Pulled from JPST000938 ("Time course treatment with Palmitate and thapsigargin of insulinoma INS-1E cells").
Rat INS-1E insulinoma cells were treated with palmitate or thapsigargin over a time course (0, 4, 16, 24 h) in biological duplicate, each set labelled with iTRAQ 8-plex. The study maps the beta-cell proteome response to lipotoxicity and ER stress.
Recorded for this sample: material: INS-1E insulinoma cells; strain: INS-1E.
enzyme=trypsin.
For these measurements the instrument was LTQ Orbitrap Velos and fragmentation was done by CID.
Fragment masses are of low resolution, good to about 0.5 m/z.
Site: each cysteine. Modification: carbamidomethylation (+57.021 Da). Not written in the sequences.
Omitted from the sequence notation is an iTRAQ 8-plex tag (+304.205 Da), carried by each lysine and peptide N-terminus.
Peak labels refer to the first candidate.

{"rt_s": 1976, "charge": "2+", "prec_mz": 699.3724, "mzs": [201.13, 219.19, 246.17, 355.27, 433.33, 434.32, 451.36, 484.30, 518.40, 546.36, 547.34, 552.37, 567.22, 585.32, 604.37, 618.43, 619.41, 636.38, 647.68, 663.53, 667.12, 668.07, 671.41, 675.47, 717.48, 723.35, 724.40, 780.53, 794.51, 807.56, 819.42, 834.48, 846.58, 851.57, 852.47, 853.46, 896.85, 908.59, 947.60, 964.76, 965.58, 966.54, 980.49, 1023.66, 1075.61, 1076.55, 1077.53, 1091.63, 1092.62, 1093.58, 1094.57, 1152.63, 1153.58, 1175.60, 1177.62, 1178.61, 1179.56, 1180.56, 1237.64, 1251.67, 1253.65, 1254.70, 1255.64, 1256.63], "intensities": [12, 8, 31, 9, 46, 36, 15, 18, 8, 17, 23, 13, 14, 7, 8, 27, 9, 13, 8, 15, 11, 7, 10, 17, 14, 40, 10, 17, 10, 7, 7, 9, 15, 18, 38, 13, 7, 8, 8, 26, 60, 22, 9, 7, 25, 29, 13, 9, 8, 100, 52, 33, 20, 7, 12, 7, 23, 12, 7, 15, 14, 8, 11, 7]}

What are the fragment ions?
- y2, 246.17
- b1, 433.33
- a2, 518.40
- b2, 546.36
- y6, 636.38
- b3, 675.47
- y7, 723.35
- y7 iso1, 724.40
- b5, 819.42
- y8, 852.47
- y8 iso1, 853.46
- y9-H2O, 947.60
- y9, 965.58
- y9 iso1, 966.54
- b7, 1023.66
- b8, 1152.63
- b8 iso1, 1153.58

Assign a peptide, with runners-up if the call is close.
QLESGGFEAR
Assignment confidence: secure, 99%

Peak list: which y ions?
y2, y6, y7, y8 and y9.

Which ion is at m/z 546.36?
Assignment for m/z 546.36: b2, i.e. the first 2 residues (QL), charge 1+.

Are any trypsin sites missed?
No missed sites.